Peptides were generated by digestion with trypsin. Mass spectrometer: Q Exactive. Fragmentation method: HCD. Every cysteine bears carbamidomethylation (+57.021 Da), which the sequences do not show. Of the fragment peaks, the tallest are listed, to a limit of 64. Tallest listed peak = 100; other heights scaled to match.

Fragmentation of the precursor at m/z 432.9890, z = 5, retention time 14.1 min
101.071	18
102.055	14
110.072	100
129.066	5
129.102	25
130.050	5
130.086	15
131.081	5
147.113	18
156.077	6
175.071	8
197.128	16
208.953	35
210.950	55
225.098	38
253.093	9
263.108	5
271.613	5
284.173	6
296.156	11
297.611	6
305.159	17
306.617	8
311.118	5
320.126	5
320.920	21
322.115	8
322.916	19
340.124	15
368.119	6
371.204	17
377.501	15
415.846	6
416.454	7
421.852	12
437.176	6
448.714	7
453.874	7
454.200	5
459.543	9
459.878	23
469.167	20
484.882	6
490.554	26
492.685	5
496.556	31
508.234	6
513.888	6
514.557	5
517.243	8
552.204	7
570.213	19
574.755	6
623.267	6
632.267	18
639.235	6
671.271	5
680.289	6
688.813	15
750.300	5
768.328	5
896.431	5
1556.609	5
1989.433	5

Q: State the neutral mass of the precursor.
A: Evaluating 5 × (m/z − 1.00728) gives 2159.909 Da.

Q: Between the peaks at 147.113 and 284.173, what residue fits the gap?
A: The interval measures 137.060 and matches histidine (H), residue mass 137.059.

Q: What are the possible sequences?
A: DSHETSQLDDHSAETHSHK
Confidence in the match: 99%

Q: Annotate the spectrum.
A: immonium H 110.072, internal-SH 225.098, y1-H2O 129.102, b4 469.167, b5 570.213, immonium Q 101.071, y11^2+ 632.267, y1 147.113, y5^2+ 305.159, y3 371.204, b3 340.124, y1-NH3 130.086, y12^2+ 688.813, immonium E 102.055, y11^3+ 421.852, y5-H2O^2+ 296.156, y12^3+ 459.543, internal-DH 253.093, a2 175.071, b3-H2O 322.115, y9^2+ 517.243, b5-H2O 552.204, y8^2+ 448.714, y2 284.173, y9-H2O^2+ 508.234, b6-H2O 639.235, y10^2+ 574.755, internal-DDH 368.119, y11-H2O^2+ 623.267, b6-H2O^2+ 320.126

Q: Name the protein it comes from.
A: Osteopontin isoform a (SPP1, F7F5M6), residues 223 to 241.